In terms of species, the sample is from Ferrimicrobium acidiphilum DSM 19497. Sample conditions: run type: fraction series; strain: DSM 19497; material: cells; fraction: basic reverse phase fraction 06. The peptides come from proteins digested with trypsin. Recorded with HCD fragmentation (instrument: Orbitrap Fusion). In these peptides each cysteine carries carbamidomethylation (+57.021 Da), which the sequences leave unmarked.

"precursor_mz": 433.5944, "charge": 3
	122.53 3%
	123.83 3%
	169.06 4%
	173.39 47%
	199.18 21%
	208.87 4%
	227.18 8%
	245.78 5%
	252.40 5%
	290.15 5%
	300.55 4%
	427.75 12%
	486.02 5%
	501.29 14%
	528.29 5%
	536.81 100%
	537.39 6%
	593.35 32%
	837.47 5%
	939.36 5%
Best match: LLAFALRPQNR
Confidence: 90%
Modifications: none
Formula: C59H99N19O14
Monoisotopic mass: 1297.7619 Da
Share of listed intensity explained: 67%
Bond coverage: 4 of 10
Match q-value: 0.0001
Protein match: SEC-C motif protein (FEAC_18260, A0A0D8FU32)
Location: 461-471
Organism: Ferrimicrobium acidiphilum
Interpreted peaks: 199.18: a2 | 227.18: b2 | 427.75: y7 2+ | 501.29: y8 2+ | 528.29: y9-NH3 2+ | 536.81: y9 2+ | 593.35: y10 2+ | 837.47: y7-NH3